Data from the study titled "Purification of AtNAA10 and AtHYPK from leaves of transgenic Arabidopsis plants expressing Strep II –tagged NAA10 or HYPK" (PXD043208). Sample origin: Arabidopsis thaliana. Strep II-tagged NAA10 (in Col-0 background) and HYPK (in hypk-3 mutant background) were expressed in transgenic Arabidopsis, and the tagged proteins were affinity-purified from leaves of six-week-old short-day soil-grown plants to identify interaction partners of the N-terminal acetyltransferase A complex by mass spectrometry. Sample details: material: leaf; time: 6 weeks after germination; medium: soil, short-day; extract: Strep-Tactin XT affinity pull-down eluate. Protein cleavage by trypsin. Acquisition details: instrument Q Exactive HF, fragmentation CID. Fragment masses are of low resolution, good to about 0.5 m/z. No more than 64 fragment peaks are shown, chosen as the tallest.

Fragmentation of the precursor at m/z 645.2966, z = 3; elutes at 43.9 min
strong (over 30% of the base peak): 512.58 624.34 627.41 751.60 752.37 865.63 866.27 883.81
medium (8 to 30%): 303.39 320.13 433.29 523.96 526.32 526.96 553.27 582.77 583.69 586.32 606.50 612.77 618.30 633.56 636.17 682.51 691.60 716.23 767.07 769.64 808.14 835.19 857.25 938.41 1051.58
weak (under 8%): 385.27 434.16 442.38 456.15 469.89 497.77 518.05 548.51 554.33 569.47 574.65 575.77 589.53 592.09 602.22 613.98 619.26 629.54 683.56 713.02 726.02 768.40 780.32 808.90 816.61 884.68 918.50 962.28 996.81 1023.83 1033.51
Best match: GM[+15.9949]DLADRYINSEC[+47.9847]VKR 90%
Share of listed intensity explained: 51%; Bonds covered: 10 of 15; Observed mass: 1932.868 Da; Order not fixed by the main ion series: G1-M2, D6-Y8, S11-E12, K15-R16
Fragment annotation:
303.39 → y2
320.13 → b3
433.29 → b4
434.16 → b4 M+1
442.38 → y7(2+)
469.89 → b8(2+)
526.32 → b9(2+)
553.27 → y4
554.33 → y4 M+1
583.69 → b10(2+)
682.51 → y5 or b12-H2O(2+)
691.60 → b12(2+)
716.23 → y11(2+)
751.60 → y12(2+)
767.07 → b13(2+)
769.64 → y6
808.14 → y13(2+)
816.61 → b14(2+)
865.63 → y14(2+)
883.81 → y7
884.68 → y7 M+1
938.41 → b8
1051.58 → b9